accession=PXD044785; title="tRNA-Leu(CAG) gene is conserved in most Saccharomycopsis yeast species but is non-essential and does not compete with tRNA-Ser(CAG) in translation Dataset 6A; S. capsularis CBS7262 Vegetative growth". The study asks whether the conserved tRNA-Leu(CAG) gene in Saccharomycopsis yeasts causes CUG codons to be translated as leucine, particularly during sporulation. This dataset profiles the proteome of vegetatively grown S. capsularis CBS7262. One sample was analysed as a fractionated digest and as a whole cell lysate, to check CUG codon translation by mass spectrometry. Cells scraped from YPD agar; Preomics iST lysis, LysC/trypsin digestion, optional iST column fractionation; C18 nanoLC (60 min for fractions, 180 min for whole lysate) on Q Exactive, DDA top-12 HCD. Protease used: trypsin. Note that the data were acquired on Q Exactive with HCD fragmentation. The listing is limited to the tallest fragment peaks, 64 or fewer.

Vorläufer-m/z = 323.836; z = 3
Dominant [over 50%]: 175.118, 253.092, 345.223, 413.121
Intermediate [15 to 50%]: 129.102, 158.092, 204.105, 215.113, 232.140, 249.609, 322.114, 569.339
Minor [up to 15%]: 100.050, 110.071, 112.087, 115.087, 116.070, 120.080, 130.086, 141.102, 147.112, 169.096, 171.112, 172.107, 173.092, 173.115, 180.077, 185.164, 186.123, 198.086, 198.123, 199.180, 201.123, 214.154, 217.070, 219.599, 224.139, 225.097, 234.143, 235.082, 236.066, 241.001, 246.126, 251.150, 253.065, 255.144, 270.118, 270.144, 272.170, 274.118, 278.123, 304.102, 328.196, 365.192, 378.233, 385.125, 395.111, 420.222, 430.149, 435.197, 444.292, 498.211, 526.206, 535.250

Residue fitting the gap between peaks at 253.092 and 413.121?
The gap amounts to 160.029; the matching residue is cysteine (C) with carbamidomethylation at residue mass 160.031.

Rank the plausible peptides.
DHC(+57.02)IVIGR (almost certain)

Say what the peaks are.
345.22 y3
253.09 b2
413.12 b3
175.12 y1
232.14 y2
158.09 y1-NH3
215.11 y2-NH3
526.21 b4
444.29 y4
110.07 H immonium
395.11 b3-H2O
328.20 y3-NH3
112.09 R-NH3 immonium
235.08 b2-H2O
225.10 a2
498.21 a4
274.12 internal C(+57.02)I
171.11 internal IG
385.13 a3
246.13 internal C(+57.02)I-CO
173.12 y3^2

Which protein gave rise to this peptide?
rRNA 2'-O-methyltransferase fibrillarin (DASC09_015990, A0AAV5QIP0, Saccharomycopsis crataegensis), residues 309 to 316.